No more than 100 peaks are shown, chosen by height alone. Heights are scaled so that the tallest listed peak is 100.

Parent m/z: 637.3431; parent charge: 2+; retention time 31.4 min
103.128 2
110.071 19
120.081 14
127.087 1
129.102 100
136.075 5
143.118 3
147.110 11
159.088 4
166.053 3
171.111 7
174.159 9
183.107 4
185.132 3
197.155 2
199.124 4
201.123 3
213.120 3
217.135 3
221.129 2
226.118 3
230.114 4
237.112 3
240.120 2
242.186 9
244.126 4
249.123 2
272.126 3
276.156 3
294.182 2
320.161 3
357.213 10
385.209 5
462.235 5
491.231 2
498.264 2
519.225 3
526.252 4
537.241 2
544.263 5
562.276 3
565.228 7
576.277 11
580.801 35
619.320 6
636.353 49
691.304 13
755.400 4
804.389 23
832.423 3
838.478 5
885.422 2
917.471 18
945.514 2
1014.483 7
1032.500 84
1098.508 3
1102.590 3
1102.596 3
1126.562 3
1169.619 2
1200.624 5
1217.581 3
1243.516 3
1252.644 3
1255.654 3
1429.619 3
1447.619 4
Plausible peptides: {"IKDILDNWEK": "99%"}
Formula: C58H92N14O18
Monoisotopic mass: 1272.6714 Da
Share of listed intensity explained: 54%
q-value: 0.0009
Stretches of unproven order: E9-K10
Identified fragments:
- y1-H2O, 129.102
- b2, 242.186
- y2, 276.156
- b3, 357.213
- y3, 462.235
- y4, 576.277
- y9++, 580.801
- y5, 691.304
- y6, 804.389
- y7, 917.471
- y8-H2O, 1014.483
- y8, 1032.500

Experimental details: Digestion of the proteins employed trypsin.